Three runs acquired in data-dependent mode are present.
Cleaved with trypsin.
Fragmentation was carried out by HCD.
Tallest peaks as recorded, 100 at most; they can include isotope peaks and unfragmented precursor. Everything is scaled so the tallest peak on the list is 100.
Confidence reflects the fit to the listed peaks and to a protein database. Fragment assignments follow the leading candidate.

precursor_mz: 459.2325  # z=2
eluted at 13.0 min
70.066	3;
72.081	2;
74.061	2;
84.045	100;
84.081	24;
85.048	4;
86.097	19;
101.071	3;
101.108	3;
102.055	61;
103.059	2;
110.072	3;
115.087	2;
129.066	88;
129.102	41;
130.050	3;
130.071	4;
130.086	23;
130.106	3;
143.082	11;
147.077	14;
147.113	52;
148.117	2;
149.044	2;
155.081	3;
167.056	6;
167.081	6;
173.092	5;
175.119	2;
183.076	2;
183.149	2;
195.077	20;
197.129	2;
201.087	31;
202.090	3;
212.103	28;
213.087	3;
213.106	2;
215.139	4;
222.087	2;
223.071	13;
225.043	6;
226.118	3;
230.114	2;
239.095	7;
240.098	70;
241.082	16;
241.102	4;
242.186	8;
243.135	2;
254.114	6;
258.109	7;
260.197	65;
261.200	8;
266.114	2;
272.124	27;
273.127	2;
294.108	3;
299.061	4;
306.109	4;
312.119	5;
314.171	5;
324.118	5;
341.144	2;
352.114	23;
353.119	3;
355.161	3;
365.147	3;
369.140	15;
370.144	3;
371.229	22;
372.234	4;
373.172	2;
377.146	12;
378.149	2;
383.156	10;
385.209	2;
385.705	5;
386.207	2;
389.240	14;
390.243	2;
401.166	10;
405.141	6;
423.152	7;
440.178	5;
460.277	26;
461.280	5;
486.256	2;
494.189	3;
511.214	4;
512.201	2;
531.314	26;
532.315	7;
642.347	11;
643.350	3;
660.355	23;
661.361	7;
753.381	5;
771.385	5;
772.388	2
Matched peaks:
147.11 y_1
260.20 y_2
389.24 y_3
531.31 y_5
660.36 y_6
258.11 b_2
129.10 y_1-H2O
130.09 y_1-NH3
242.19 y_2-H2O
371.23 y_3-H2O
642.35 y_6-H2O
771.39 y_7-NH3
385.71 y_7-H2O++
240.10 b_2-H2O
241.08 b_2-NH3
369.14 b_3-H2O
440.18 b_4-H2O
511.21 b_5-H2O
512.20 b_5-NH3
102.06 a_1
230.11 a_2
115.09 int(AA-CO)
143.08 int(AA)
173.09 int(EA-CO)
183.08 int(EA-H2O)
201.09 int(EA)
215.14 int(EL-CO)
243.14 int(EL)
254.11 int(EAA-H2O)
272.12 int(EAA)
314.17 int(AEL)
385.21 int(AAEL)
401.17 int(EAAE)
84.05 E-H2O immonium
84.08 K-NH3 immonium
86.10 L/I immonium
101.07 Q immonium
101.11 K immonium
85.05 E-H2O immonium iso1
103.06 a_1 iso1
148.12 y_1 iso1
202.09 int(EA) iso1
241.10 b_2-H2O iso1
261.20 y_2 iso1
273.13 int(EAA) iso1
370.14 b_3-H2O iso1
372.23 y_3-H2O iso1
386.21 y_7-H2O++ iso1
390.24 y_3 iso1
532.32 y_5 iso1
643.35 y_6-H2O iso1
661.36 y_6 iso1
772.39 y_7-NH3 iso1
Sequence: EQEAAELK
Match probability: 0.99
Elemental formula: C38H64N10O16
Error: +0.3 ppm
Intensity explained: 68%
Bond coverage: 5 of 7
Measured neutral mass: 916.450 Da
Stretches of unproven order: E1-Q2